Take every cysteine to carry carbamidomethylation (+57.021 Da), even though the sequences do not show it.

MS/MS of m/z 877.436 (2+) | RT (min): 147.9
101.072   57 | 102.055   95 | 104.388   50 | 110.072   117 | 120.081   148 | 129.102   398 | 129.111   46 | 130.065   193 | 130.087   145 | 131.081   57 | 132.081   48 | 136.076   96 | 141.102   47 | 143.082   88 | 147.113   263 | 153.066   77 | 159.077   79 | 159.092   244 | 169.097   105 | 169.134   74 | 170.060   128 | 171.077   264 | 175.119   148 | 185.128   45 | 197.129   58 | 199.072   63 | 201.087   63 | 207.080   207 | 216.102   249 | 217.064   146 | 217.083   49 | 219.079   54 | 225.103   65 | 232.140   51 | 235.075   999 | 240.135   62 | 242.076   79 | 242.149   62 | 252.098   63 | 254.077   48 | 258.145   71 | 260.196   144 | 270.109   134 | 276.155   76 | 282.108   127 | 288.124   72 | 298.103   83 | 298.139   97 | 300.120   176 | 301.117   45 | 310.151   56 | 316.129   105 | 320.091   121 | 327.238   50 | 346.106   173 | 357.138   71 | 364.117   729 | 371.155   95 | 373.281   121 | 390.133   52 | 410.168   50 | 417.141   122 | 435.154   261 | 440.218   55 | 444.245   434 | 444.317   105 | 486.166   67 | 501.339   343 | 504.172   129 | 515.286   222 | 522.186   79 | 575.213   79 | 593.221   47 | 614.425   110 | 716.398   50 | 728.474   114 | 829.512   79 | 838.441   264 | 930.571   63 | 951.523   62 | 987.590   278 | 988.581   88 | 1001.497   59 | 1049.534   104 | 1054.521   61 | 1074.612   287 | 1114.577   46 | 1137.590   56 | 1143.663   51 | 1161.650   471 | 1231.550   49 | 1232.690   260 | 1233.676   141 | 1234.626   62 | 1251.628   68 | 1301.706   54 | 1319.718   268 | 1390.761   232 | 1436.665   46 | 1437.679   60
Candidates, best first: {"M[Oxidation]SEASASSGTTNLGALLK": 0.99}
Chemical formula: C71H124N20O29S
Theoretical neutral mass: 1752.8564 Da
Intensity explained: 58%
Backbone bonds with an ion: 16 of 17
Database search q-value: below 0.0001
Protein match: 30S ribosomal protein S1 (rpsA, A0ABR4RBB5)
Taxon: Bordetella bronchiseptica
Neutral mass: 1752.857 Da
Residues the ladder does not order: M1-S2
Marked peaks:
y1: 147.11
y2: 260.20
y3: 373.28
y4: 444.32
y5: 501.34
y6: 614.43
y7: 728.47
y8: 829.51
y9: 930.57
y10: 987.59
y11: 1074.61
y12: 1161.65
y13: 1232.69
y14: 1319.72
y15: 1390.76
b2: 235.08
b3: 364.12
b4: 435.15
b5: 522.19
b6: 593.22
y1-18: 129.10
y1-17: 130.09
y14-18: 1301.71
b2-64: 171.08
b2-18: 217.06
b3-64: 300.12
b3-18: 346.11
b4-64: 371.16
b4-18: 417.14
b5-18: 504.17
b6-18: 575.21
a2: 207.08
internal-AS-28: 131.08
internal-AS: 159.08
internal-AL: 185.13
internal-SE-18: 199.07
internal-EA: 201.09
internal-SE: 217.08
internal-LGA: 242.15
imm. E: 102.06

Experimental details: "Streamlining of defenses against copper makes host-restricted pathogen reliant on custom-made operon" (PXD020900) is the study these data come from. Taxonomy: Bordetella bronchiseptica. Conditions of this sample: material: cells; medium: Stainer-Scholte medium. For digestion, trypsin was used. Spectrometer: Q Exactive.